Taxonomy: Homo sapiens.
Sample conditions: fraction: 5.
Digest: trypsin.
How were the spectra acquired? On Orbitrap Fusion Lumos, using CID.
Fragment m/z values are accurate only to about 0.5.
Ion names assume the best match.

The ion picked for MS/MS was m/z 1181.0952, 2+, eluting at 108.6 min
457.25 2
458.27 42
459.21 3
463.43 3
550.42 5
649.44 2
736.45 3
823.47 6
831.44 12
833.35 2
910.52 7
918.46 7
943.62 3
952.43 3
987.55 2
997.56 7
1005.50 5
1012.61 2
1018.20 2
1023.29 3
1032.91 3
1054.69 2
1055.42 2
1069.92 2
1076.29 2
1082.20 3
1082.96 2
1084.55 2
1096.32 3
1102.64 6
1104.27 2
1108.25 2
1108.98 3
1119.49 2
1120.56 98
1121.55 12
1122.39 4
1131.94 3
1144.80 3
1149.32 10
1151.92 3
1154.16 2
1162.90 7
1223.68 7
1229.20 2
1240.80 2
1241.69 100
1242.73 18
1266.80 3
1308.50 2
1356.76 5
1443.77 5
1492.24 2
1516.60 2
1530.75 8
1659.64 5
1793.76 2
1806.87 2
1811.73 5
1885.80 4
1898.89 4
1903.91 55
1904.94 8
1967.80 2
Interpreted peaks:
- y2 +SK[TMT6plex], 463.43
- y3 +S, 550.42
- y4 +V, 649.44
- y5 +S, 736.45
- y6 +S, 823.47
- y7 +S, 910.52
- y8 +S, 997.56
- y10 +PF, 1241.69
- y11 +D, 1356.76
- y12 +S, 1443.77
- y13 +S, 1530.75
- y15 +FE, 1806.87
- y16 +P, 1903.91
- y16²⁺, 952.43
- b2 +[TMT6plex]-LD, 458.27
- b5 +PFE, 831.44
- b6 +S, 918.46
- b7 +S, 1005.50
- b8 +D, 1120.56
- b15, 1811.73
- b16 +S, 1898.89
- y10-H2O, 1223.68
- b7-H2O, 987.55
- b8-H2O, 1102.64
- b15-H2O, 1793.76
- b2+i, 459.21
- b8+i, 1121.55
- y10+i, 1242.73
- y16+i, 1904.94
Putative IDs:
* [TMT6plex]-LDPFESSDPFSSSSVSSK[TMT6plex] (almost certain, 99%)
Modifications: a TMT 6/10/11-plex tag on the N-terminus and a TMT 6/10/11-plex tag on K18 | Calculated monoisotopic mass: 2360.1789 Da | Mass error: -1.3 ppm | Explained intensity: 82% | Protein's organism: Homo sapiens | Stretches of unproven order: L1-D2, F4-E5, P9-F10, S17-K18